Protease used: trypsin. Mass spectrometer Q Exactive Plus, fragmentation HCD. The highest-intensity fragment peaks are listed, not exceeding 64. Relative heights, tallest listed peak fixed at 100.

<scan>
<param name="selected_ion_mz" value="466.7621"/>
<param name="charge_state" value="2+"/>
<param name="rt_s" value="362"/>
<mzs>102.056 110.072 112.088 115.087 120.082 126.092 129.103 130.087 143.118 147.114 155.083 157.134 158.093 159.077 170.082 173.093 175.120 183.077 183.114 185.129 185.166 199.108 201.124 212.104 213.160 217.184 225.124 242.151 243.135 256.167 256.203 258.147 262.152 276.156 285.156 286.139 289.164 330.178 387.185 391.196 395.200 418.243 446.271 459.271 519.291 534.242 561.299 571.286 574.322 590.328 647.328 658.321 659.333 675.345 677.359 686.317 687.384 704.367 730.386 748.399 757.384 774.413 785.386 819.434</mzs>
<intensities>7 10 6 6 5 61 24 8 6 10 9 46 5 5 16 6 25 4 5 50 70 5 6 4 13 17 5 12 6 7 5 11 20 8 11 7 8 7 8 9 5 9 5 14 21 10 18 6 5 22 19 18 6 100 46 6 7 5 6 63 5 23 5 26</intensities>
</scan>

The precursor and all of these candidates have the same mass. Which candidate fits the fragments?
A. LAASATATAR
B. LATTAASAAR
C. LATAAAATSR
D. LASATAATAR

Best fit: A

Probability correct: 99%
Marked peaks: immonium R-NH3 at 112.088, a2 at 157.134, y1-NH3 at 158.093, y1 at 175.120, b2 at 185.129, b3 at 256.167, y3-NH3 at 330.178, y4 at 418.243, y5 at 519.291, y6 at 590.328, y7 at 677.359, y8-H2O at 730.386, y8 at 748.399, y9 at 819.434